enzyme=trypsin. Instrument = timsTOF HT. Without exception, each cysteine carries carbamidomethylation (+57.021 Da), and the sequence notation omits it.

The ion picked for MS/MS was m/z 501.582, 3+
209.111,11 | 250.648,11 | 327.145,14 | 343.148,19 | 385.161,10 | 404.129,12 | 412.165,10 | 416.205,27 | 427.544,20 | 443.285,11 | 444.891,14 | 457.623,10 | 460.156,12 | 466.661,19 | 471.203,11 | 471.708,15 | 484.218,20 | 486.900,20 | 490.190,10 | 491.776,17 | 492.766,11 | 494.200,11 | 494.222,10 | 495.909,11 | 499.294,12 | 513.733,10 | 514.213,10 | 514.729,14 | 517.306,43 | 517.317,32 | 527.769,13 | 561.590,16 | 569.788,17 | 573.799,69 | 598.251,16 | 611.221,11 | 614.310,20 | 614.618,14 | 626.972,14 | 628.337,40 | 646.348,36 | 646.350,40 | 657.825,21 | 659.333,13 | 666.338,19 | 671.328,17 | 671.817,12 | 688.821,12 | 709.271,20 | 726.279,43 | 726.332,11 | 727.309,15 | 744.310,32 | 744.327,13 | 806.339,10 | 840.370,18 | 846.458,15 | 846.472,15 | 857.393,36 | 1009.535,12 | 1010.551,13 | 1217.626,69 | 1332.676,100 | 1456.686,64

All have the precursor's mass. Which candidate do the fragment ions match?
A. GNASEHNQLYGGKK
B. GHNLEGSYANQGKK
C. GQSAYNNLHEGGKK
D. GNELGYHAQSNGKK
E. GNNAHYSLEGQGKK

E

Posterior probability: 99%
Assignments: 573.799 y10++; 1217.626 y11; 517.306 y5; 628.337 y6-H2O; 646.350 y6; 857.393 b8; 744.310 b7; 657.825 y12-NH3++; 666.338 y12++; 840.370 b8-NH3; 846.472 y8; 1009.535 y9; 495.909 precursor-NH3+++; 250.648 y5-NH3++